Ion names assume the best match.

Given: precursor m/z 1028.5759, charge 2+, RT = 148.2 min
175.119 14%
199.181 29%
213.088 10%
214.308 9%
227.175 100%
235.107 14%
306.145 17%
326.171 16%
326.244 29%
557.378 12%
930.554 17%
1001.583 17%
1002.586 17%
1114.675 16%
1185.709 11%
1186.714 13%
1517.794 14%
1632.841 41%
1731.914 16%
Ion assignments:
175.119 y1
199.181 a2
227.175 b2
326.244 b3
557.378 y5
930.554 y8
1001.583 y9
1002.586 y9 iso1
1114.675 y10
1185.709 y11
1186.714 y11 iso1
Assignment: ILVVDDDTALAEMIGIVLR
Posterior probability: 90%
Modifications: none | Bonds covered: 8 of 18 | Order not fixed by the main ion series: V4-T8, E12-I14, G15-L18

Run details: The sample comes from Microbacterium sp. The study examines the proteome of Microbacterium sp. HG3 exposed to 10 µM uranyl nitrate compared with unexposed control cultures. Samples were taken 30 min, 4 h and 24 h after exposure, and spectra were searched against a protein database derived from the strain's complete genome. Experimental condition: strain: HG3. Protease: trypsin. Spectra were acquired on Q Exactive HF.